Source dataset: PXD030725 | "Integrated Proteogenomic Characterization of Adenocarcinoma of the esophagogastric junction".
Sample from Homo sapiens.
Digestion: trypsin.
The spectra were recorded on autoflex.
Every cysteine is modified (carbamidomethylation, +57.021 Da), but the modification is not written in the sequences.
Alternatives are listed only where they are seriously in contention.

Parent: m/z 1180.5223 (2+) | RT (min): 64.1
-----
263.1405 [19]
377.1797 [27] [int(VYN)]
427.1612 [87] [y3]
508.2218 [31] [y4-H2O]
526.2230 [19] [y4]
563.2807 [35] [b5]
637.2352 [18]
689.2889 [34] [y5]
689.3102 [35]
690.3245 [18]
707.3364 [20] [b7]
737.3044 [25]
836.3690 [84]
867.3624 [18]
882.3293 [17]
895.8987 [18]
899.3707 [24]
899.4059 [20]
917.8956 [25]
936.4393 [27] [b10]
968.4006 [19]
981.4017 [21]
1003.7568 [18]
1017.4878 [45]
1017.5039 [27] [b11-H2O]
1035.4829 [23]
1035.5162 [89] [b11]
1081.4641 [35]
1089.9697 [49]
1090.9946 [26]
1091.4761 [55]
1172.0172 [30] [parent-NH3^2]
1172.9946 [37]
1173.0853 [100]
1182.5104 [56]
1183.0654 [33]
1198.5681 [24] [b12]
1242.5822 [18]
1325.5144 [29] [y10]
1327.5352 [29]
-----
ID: ITYGQGSGTAVYNNNMYVNMY [90%]
Molecular formula: C103H150N26O34S2
Mass error: +2.2 ppm
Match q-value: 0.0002
Protein match: Olfactomedin-4 (OLFM4, Q6UX06)
Protein positions: 323-343
Neutral mass: 2359.030 Da
Cleavage: one end was not made by the enzyme